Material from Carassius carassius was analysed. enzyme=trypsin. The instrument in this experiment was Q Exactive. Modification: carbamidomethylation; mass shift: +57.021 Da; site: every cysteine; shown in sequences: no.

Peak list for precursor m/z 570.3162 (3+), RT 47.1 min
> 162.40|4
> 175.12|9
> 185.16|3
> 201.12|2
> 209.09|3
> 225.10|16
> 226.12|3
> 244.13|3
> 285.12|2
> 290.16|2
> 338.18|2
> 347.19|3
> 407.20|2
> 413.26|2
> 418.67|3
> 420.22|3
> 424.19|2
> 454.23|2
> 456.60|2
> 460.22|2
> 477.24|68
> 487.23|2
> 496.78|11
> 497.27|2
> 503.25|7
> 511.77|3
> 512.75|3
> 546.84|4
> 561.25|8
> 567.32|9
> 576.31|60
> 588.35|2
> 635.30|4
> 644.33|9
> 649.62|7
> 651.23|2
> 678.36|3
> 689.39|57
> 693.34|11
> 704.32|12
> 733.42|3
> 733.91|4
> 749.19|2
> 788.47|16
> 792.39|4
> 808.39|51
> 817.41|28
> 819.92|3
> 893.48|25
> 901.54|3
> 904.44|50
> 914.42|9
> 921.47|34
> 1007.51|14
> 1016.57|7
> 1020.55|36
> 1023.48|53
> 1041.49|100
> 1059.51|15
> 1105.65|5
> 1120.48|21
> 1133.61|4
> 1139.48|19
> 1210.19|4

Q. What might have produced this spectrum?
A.
#1 DKAQIHDIVLVGGSTR (confident)

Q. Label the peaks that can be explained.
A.
- 175.12: y(1)
- 420.22: y(4)
- 477.24: y(5)
- 576.31: y(6)
- 689.39: y(7)
- 788.47: y(8)
- 901.54: y(9)
- 1016.57: y(10)
- 244.13: b(2)
- 347.19: b(6)++
- 808.39: b(7)
- 921.47: b(8)
- 1020.55: b(9)
- 1133.61: b(10)
- 567.32: b(10)++
- 460.22: y(5)-NH3
- 226.12: b(2)-H2O
- 338.18: b(6)-H2O++
- 904.44: b(8)-NH3
- 893.48: a(8)

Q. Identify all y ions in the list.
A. y1, y4, y5, y6, y7, y8, y9 and y10.